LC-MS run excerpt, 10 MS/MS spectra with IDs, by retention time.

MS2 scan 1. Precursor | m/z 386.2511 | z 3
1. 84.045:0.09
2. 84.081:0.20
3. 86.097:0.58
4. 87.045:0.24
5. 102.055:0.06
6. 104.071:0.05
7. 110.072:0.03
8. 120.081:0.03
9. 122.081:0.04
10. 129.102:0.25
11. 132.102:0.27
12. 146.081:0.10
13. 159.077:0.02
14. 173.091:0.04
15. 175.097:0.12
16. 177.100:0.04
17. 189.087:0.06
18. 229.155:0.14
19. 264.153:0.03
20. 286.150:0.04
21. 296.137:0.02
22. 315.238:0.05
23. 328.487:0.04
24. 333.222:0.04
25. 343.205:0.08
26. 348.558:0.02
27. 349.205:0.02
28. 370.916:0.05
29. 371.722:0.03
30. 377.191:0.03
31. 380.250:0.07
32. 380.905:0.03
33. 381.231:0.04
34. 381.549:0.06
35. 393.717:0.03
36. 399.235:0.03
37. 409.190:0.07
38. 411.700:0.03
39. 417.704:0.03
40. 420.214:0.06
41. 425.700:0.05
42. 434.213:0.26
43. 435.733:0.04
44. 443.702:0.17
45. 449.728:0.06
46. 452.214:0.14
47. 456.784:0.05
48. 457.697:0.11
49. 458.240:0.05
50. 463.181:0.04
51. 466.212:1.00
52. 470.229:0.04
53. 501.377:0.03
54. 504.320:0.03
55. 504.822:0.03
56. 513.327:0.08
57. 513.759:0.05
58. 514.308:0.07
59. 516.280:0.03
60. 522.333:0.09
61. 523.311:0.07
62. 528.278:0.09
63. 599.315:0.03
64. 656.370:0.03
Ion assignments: 132.102 y1 +L, 501.377 y4 +KKI, 315.238 y5^2 +K, 286.150 b2 +RE, 399.235 b3 +L, 528.278 b4 +E, 656.370 b5 +K, 456.784 b7^2 +KK, 513.327 b8^2 +I, 504.320 b8-H2O^2, 380.250 precursor-H2O^3, 84.045 imm. E-H2O, 84.081 imm. K-NH3, 86.097 imm. L/I, 102.055 imm. E, 504.822 b8-H2O^2 isotope
Call: RELEKKKIL
Estimated confidence: near certain
Next best: none found
Monoisotopic mass: 1155.7339 Da
Explained intensity: 29%
Cleavages seen: 6 of 8
Source protein: Endoribonuclease ZC3H12A (ZC3H12A, Q5D1E8)
Measured neutral mass: 1155.731 Da
Stretches of unproven order: R1-E2

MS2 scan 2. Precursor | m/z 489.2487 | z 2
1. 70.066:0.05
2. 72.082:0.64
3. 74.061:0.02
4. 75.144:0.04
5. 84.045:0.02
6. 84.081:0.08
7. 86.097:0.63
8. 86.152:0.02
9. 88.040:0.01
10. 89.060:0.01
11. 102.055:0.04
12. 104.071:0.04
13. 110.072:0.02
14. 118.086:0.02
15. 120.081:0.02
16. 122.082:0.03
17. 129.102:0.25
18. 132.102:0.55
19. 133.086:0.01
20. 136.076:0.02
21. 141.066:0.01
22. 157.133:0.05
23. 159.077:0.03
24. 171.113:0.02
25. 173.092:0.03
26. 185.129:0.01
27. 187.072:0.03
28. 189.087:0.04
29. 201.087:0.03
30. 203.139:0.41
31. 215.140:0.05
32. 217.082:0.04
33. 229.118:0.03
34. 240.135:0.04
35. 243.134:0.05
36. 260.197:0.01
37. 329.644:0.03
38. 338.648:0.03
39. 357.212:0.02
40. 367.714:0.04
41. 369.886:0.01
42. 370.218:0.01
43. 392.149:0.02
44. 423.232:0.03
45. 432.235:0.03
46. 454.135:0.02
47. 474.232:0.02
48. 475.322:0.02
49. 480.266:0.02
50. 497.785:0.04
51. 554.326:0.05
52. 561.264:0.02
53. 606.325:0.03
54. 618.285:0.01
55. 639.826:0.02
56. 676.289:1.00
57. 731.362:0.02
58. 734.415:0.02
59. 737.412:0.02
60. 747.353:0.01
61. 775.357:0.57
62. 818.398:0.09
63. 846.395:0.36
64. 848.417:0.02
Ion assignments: 132.102 y1 +L, 203.139 y2 +A, 474.232 b4, 561.264 b5 +S, 676.289 b6 +D, 338.648 b6^2, 775.357 b7 +V, 846.395 b8 +A, 185.129 y2-H2O, 329.644 b6-H2O^2, 818.398 a8, 171.113 int(VA), 189.087 int(TS), 72.082 imm. V, 74.061 imm. T, 84.045 imm. E-H2O, 86.097 imm. L/I, 88.040 imm. D, 102.055 imm. E
Call: RETSSDVAL
Estimated confidence: near certain
Next best: none found
Monoisotopic mass: 976.4825 Da
Explained intensity: 75%
Cleavages seen: 5 of 8
Source protein: DNA fragmentation factor subunit alpha (DFFA, O00273)
Measured neutral mass: 976.483 Da
Stretches of unproven order: R1-S4

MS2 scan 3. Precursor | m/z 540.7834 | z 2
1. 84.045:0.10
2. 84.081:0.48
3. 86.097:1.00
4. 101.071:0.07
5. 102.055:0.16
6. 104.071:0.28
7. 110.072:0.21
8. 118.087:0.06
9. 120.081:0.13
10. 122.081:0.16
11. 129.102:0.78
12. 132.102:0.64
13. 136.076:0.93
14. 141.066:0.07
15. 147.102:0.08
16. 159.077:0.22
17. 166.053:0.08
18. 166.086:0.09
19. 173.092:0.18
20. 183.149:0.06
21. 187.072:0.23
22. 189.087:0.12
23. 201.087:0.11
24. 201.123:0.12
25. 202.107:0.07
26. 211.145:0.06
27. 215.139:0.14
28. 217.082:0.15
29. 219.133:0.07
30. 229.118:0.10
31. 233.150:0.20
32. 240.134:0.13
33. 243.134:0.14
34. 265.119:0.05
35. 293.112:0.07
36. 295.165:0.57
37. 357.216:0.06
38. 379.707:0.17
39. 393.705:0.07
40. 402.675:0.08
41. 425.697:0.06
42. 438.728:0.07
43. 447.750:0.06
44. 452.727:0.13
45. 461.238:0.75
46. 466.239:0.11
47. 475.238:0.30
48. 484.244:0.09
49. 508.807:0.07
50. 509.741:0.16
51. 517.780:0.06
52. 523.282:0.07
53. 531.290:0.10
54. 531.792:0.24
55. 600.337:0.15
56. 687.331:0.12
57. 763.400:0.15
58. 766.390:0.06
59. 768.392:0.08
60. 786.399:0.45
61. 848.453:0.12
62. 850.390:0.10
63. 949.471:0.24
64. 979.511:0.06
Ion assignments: 132.102 y1 +L, 295.165 y2 +Y, 523.282 y4 +EV, 447.750 y7^2 +KKD, 187.072 b2 +GE, 687.331 b6, 786.399 b7 +V, 393.705 b7^2, 949.471 b8 +Y, 475.238 b8^2, 768.392 b7-H2O, 159.077 a2, 201.123 int(EV-CO), 229.118 int(EV), 84.045 imm. E-H2O, 84.081 imm. K-NH3, 86.097 imm. L/I, 102.055 imm. E, 136.076 imm. Y
Call: GEKKDEVYL
Estimated confidence: near certain
Next best: none found
Monoisotopic mass: 1079.5499 Da
Explained intensity: 48%
Cleavages seen: 5 of 8
Source protein: Glycogen synthase kinase-3 beta (GSK3B, P49841)
Measured neutral mass: 1079.552 Da
Stretches of unproven order: G1-E2, K3-D5

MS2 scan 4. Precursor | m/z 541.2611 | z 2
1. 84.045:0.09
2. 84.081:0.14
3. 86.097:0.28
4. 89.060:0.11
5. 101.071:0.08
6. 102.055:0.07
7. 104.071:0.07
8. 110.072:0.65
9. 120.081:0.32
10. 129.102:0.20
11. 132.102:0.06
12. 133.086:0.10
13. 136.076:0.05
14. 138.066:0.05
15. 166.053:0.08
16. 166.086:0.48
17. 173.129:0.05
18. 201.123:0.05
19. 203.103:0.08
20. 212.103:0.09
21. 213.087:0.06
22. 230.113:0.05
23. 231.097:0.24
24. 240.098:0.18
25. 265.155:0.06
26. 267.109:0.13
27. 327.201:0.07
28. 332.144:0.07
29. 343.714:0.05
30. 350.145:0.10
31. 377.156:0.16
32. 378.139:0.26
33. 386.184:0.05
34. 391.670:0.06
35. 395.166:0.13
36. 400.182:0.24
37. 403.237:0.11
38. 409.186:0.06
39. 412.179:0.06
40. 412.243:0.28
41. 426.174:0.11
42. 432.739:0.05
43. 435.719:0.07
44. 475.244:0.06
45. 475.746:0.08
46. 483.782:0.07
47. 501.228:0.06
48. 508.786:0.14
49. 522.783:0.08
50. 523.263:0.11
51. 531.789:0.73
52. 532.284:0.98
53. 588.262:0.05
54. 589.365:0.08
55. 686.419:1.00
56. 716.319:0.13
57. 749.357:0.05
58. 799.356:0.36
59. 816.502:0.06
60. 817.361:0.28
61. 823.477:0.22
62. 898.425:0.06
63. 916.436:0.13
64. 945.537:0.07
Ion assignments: 166.086 y1 +F, 265.155 y2 +V, 501.228 b4, 588.262 b5 +S, 716.319 b6 +Q, 817.361 b7 +T, 409.186 b7^2, 916.436 b8 +V, 799.356 b7-H2O, 400.182 b7-H2O^2, 898.425 b8-H2O, 84.045 imm. E-H2O, 84.081 imm. K-NH3, 101.071 imm. Q, 102.055 imm. E, 120.081 imm. F
Call: KENESQTVF
Estimated confidence: near certain
Next best: none found
Monoisotopic mass: 1080.5088 Da
Explained intensity: 25%
Cleavages seen: 5 of 8
Source protein: Zinc finger and BTB domain-containing protein 21 (ZBTB21, Q9ULJ3)
Measured neutral mass: 1080.508 Da
Stretches of unproven order: K1-E4
Probably mixed in: QEHPSIRTL [z=2] - 132.102 y1, 395.166 b3, 589.365 y5, 686.419 y6, 823.477 y7

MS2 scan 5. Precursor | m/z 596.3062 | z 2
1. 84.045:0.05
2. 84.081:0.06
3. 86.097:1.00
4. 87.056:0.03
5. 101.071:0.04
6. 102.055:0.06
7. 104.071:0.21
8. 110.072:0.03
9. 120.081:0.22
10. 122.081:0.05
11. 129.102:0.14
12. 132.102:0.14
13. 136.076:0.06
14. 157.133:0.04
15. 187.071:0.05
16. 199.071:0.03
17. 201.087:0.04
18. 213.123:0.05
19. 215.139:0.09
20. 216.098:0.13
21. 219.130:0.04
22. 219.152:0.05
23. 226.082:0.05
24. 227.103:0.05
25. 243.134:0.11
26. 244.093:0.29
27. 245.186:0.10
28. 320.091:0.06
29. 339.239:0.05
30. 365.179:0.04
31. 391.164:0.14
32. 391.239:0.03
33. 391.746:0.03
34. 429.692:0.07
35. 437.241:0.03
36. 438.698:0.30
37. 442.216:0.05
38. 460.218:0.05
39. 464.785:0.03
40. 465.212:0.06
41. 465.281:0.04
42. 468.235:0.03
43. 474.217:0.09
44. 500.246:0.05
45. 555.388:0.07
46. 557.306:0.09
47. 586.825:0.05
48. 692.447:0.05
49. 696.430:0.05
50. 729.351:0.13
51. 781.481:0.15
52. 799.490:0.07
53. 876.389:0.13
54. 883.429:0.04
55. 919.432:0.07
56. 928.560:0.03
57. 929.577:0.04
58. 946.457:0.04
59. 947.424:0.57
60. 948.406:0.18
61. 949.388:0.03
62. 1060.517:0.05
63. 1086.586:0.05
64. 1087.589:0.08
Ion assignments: 132.102 y1 +L, 245.186 y2 +I, 557.306 b5, 729.351 b7 +GD, 365.179 b7^2, 876.389 b8 +M[Oxidation], 438.698 b8^2, 947.424 b9 +A, 474.217 b9^2, 1060.517 b10 +I, 429.692 b8-H2O^2, 883.429 b9-CH4SO, 465.212 b9-H2O^2, 919.432 a9, 187.071 int(EG), 215.139 int(TI), 320.091 int(GDM[Oxidation]), 84.045 imm. E-H2O, 86.097 imm. L/I, 102.055 imm. E
Call: REGTIGDM[Oxidation]AIL
Estimated confidence: near certain
Next best: none found
Monoisotopic mass: 1190.5965 Da
Explained intensity: 50%
Cleavages seen: 5 of 10
Source protein: T-complex protein 1 subunit beta (CCT2, P78371)
Measured neutral mass: 1190.598 Da
Stretches of unproven order: R1-I5, G6-D7

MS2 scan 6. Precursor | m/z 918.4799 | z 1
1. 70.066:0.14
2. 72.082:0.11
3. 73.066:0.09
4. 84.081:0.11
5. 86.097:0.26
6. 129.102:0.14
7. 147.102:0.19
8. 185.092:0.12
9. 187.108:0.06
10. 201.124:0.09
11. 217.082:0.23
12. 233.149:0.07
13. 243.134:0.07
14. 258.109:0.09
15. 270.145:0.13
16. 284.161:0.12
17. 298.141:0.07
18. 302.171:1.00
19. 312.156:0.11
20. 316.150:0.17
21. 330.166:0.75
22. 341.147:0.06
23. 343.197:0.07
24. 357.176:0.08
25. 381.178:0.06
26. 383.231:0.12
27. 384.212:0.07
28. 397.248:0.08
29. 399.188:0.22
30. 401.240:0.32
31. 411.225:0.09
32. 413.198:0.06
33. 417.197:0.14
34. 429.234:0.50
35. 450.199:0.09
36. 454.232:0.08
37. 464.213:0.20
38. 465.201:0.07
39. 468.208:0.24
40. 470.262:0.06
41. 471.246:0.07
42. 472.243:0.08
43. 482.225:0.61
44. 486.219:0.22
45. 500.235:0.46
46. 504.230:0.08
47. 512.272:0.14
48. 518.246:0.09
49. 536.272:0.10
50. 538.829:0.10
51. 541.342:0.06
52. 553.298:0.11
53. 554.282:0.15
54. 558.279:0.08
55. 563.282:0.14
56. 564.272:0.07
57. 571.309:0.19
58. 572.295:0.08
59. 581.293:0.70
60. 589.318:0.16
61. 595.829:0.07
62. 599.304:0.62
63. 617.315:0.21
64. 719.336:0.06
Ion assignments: 233.149 y2 +TL, 589.318 y5 +VEQ, 217.082 b2 +SE, 330.166 b3 +L, 429.234 b4 +V, 558.279 b5 +E, 343.197 y3-H2O, 472.243 y4-H2O, 571.309 y5-H2O, 572.295 y5-NH3, 411.225 b4-H2O, 302.171 a3, 357.176 int(VEQ), 470.262 int(LVEQ), 471.246 int(ELVE), 72.082 imm. V, 86.097 imm. L/I
Call: SELVEQTL
Estimated confidence: very likely
Next best: none found
Monoisotopic mass: 917.4706 Da
Explained intensity: 34%
Cleavages seen: 5 of 7
Source protein: U5 small nuclear ribonucleoprotein 200 kDa helicase (SNRNP200, O75643)
Measured neutral mass: 917.473 Da
Stretches of unproven order: S1-E2, T7-L8
Probably mixed in: SELSTVPSV [z=1] - 401.240 y4, 417.197 b4, 518.246 b5, 617.315 b6

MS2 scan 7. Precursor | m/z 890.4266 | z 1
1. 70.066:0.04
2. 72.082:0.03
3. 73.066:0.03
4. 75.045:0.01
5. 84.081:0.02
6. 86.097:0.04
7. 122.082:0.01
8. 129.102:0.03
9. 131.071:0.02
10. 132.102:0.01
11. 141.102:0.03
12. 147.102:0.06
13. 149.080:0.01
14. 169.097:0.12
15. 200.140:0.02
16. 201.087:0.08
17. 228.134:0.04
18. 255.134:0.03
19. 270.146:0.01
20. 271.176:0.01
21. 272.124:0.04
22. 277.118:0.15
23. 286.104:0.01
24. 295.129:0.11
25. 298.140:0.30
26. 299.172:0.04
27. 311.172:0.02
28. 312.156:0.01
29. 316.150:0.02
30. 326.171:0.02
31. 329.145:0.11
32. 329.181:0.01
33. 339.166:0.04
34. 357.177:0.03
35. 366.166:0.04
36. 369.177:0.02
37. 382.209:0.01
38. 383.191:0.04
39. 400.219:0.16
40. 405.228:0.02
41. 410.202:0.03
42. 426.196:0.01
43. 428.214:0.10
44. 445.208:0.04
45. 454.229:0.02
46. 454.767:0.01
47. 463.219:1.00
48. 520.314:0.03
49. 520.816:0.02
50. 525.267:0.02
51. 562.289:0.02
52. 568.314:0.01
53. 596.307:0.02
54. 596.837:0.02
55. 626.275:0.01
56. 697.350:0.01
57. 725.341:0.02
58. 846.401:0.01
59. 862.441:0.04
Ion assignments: 295.129 y2 +EF, 366.166 y3 +A, 463.219 y4 +P, 562.289 y5 +V, 201.087 b2 +AE, 272.124 b3 +A, 329.145 b4 +G, 428.214 b5 +V, 525.267 b6 +P, 596.307 b7 +A, 725.341 b8 +E, 277.118 y2-H2O, 445.208 y4-H2O, 410.202 b5-H2O, 400.219 a5, 568.314 a7, 697.350 a8, 141.102 int(PA-CO), 169.097 int(PA), 228.134 int(AGV), 298.140 int(PAE), 357.177 int(EAGV), 70.066 imm. P, 72.082 imm. V
Call: AEAGVPAEF
Estimated confidence: near certain
Next best: none found
Monoisotopic mass: 889.4181 Da
Explained intensity: 77%
Cleavages seen: 7 of 8
Source protein: Filamin-A (FLNA, P21333)
Measured neutral mass: 889.419 Da
Stretches of unproven order: A1-E2

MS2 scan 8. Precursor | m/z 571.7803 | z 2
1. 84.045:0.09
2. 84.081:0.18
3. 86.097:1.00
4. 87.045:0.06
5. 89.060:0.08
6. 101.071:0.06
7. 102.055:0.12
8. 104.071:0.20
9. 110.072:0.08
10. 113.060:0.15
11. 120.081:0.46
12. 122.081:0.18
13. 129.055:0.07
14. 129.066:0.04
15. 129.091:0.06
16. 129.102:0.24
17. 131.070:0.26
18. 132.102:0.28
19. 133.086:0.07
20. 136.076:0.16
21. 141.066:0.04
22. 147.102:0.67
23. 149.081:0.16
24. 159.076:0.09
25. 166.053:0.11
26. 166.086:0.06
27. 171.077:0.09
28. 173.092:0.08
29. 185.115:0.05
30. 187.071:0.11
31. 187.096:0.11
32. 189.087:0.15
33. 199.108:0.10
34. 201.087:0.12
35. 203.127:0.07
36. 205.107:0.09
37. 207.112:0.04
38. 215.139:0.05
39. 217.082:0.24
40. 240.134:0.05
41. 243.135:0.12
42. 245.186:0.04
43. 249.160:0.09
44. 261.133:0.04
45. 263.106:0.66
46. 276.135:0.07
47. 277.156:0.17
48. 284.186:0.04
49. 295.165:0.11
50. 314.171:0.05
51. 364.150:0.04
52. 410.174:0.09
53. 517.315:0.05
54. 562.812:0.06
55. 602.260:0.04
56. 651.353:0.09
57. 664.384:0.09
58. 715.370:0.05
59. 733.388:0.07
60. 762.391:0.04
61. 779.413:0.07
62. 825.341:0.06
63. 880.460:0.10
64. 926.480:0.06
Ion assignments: 166.053 y1 +M[Oxidation], 263.106 y2 +P, 410.174 y3 +F, 651.353 y5 +KI, 779.413 y6 +Q, 926.480 y7 +F, 217.082 b2 +TD, 364.150 b3 +F, 733.388 b6 +QKI, 880.460 b7 +F, 102.055 y1-CH4SO, 199.108 y2-CH4SO, 762.391 y6-NH3, 715.370 b6-H2O, 189.087 a2, 517.315 int(FQKI), 84.045 imm. Q-NH3, 84.081 imm. K-NH3, 86.097 imm. L/I, 101.071 imm. Q, 120.081 imm. F
Call: TDFQKIFPM[Oxidation]
Estimated confidence: near certain
Next best: none found
Monoisotopic mass: 1141.5478 Da
Explained intensity: 44%
Cleavages seen: 6 of 8
Source protein: Proteasome subunit beta type-3 (PSMB3, P49720)
Measured neutral mass: 1141.546 Da
Stretches of unproven order: T1-D2, K5-I6

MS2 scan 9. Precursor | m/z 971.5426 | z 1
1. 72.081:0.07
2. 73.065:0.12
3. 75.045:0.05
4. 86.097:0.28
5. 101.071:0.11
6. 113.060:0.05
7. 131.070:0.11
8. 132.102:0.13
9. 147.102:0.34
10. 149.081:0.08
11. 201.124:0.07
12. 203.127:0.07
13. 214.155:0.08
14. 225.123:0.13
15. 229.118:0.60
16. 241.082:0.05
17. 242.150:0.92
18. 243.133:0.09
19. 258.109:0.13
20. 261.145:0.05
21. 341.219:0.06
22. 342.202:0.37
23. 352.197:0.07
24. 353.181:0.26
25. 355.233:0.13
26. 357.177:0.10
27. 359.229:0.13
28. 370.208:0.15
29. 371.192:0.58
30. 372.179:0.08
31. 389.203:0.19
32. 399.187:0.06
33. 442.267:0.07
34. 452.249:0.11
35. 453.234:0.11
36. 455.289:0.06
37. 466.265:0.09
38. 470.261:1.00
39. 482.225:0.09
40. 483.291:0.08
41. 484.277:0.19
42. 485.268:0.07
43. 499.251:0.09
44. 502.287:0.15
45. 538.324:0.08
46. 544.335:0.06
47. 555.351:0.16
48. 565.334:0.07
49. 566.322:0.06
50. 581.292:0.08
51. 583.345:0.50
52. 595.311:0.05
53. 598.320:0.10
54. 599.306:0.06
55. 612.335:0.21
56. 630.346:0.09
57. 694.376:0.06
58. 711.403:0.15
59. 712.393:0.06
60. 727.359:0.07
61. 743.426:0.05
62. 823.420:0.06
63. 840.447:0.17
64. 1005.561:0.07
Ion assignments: 132.102 y1 +L, 261.145 y2 +E, 389.203 y3 +Q, 502.287 y4 +I, 630.346 y5 +Q, 743.426 y6 +I, 229.118 b2 +VE, 342.202 b3 +I, 470.261 b4 +Q, 583.345 b5 +I, 711.403 b6 +Q, 840.447 b7 +E, 243.133 y2-H2O, 371.192 y3-H2O, 484.277 y4-H2O, 612.335 y5-H2O, 452.249 b4-H2O, 453.234 b4-NH3, 565.334 b5-H2O, 566.322 b5-NH3, 694.376 b6-NH3, 823.420 b7-NH3, 201.124 a2, 442.267 a4, 555.351 a5, 214.155 int(IQ-CO), 242.150 int(IQ), 258.109 int(QE), 355.233 int(IQI), 370.208 int(QIQ), 483.291 int(IQIQ), 499.251 int(QIQE), 72.081 imm. V, 86.097 imm. L/I, 101.071 imm. Q
Call: VEIQIQEL
Estimated confidence: near certain
Next best: none found
Monoisotopic mass: 970.5335 Da
Explained intensity: 73%
Cleavages seen: 6 of 7
Source protein: ATP-dependent DNA helicase Q1 (RECQL, P46063)
Measured neutral mass: 970.535 Da
Stretches of unproven order: V1-E2

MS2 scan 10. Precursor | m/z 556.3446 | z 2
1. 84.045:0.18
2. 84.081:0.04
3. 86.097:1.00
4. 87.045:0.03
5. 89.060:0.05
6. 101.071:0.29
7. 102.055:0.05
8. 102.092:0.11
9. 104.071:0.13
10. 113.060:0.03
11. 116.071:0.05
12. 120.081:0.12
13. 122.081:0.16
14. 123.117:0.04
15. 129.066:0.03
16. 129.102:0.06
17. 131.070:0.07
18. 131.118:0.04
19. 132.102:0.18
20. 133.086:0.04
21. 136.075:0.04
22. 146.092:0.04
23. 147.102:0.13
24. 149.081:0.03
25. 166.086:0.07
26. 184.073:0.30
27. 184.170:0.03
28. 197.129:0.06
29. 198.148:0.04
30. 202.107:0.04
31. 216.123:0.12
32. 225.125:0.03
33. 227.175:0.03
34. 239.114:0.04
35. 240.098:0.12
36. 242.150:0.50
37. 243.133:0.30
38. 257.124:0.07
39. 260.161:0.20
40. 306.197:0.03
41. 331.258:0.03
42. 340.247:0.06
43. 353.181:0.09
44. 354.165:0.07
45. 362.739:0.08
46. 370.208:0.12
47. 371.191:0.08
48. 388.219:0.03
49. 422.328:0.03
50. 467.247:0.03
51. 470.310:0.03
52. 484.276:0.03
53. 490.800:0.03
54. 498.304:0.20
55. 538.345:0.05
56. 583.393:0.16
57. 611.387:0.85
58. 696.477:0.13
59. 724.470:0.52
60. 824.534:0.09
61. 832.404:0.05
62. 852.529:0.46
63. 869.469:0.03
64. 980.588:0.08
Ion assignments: 132.102 y1 +L, 260.161 y2 +Q, 388.219 y3 +Q, 498.304 b4, 611.387 b5 +I, 306.197 b5^2, 724.470 b6 +L, 362.739 b6^2, 852.529 b7 +Q, 980.588 b8 +Q, 490.800 b8^2, 242.150 y2-H2O, 243.133 y2-NH3, 370.208 y3-H2O, 371.191 y3-NH3, 484.276 y4-NH3, 470.310 a4, 583.393 a5, 696.477 a6, 824.534 a7, 227.175 int(LL), 257.124 int(QQ), 84.045 imm. Q-NH3, 86.097 imm. L/I, 101.071 imm. Q
Call: RDLLILQQL
Estimated confidence: very likely
Next best: LLDRIIQQI, long shot
Monoisotopic mass: 1110.6761 Da
Explained intensity: 69%
Cleavages seen: 5 of 8
Source protein: Nuclear pore complex protein Nup160 (NUP160, Q12769)
Measured neutral mass: 1110.675 Da
Stretches of unproven order: R1-L4

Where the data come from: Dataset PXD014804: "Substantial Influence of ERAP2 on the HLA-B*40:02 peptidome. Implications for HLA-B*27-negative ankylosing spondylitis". Taxon: Homo sapiens. HLA class I peptides immunopurified from 1x10^9 cells with W6/32 antibody, eluted with 1% TFA, 5 kDa filtered; Reprosil C18-Aqua capillary column, 180 min 7-40% acetonitrile gradient, Q Exactive Plus data-dependent MS/MS. Experimental condition: strain: HMy2.C1R transfected with HLA-B*40:02; material: B lymphoblastoid cells; extract: HLA class I-bound peptides (W6/32 immunoaffinity, acid elution). The peptides went into the measurement without being digested by a protease. Fragmentation method: HCD.